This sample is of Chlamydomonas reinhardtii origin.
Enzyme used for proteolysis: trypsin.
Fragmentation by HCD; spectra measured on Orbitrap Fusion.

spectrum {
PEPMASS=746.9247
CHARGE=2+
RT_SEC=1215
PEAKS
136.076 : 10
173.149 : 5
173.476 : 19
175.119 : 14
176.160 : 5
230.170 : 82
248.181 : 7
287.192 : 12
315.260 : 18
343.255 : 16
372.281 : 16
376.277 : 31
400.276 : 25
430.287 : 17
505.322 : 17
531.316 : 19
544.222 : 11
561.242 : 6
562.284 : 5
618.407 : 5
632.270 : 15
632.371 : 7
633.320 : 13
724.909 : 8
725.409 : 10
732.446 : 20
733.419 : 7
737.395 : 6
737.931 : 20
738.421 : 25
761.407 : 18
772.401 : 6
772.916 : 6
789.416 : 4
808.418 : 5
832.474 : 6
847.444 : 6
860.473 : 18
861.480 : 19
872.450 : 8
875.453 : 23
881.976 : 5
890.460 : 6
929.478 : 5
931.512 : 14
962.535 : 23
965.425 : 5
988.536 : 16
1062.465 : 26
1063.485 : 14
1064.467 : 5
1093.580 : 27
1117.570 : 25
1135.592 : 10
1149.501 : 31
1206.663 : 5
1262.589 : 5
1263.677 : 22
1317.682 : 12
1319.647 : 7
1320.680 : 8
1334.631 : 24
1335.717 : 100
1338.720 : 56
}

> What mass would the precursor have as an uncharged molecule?
Multiplying (m/z − 1.00728) by 2 gives a neutral mass of 1491.835 Da.

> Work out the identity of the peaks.
230.170 intact tag, 287.192 b1, 372.281 a2, 376.277 y1, 400.276 b2, 505.322 y2, 531.316 b3, 618.407 y3, 632.371 b4, 732.446 y4, 737.931 precursor-H2O 2+, 738.421 precursor-NH3 2+, 761.407 b5, 861.480 y5, 875.453 b6, 962.535 y6, 988.536 b7, 1093.580 y7, 1117.570 b8, 1206.663 y8

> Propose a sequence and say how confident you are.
{"[TMT6plex]-GIMTENIEK[TMT6plex]": "99%"}

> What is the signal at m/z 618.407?
The signal at m/z 618.407 corresponds to y3, namely the last 3 residues (IEK), charge 1+.

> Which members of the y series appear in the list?
y1, y2, y3, y4, y5, y6, y7 and y8.

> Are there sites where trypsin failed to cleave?
Missed cleavages: none.